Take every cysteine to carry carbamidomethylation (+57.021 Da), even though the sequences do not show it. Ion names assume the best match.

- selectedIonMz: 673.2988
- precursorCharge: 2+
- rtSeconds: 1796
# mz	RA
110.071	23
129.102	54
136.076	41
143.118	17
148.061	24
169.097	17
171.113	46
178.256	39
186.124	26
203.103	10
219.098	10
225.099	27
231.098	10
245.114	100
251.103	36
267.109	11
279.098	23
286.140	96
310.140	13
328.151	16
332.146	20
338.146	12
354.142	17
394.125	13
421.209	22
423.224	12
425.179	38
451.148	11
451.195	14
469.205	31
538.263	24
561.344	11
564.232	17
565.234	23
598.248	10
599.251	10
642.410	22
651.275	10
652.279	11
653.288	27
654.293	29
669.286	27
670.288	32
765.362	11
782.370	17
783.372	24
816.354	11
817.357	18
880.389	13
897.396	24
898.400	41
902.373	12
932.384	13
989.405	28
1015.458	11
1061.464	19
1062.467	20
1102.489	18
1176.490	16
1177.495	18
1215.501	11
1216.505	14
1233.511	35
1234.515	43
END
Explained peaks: {"y1 +E": 148.061, "y2 +P": 245.114, "y3 +S": 332.146, "y4 +H": 469.205, "y5 +E": 598.248, "y6 +A": 669.286, "y7 +L": 782.370, "y8 +D": 897.396, "b2 +LG": 171.113, "b3 +D": 286.140, "b5 +YD": 564.232, "y4-H2O": 451.195, "y6-H2O": 651.275, "a2": 143.118, "internal-AEH": 338.146, "internal-EHS": 354.142, "internal-DYD": 394.125, "internal-AEHS": 425.179, "internal-GDYD": 451.148, "Imm-H": 110.071, "Imm-Y": 136.076}
Candidate sequences:
  LGDYDLAEHSPE: 99%
Source protein: Band 4.1-like protein 5 (EPB41L5, Q9HCM4); Measured neutral mass: 1344.583 Da; Order taken from the database: L1-G2

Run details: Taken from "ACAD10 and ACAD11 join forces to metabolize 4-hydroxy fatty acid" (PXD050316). Sample source (organism): Homo sapiens. Digestion protease: Glu-C. Spectra were recorded on Orbitrap Fusion Lumos using HCD fragmentation.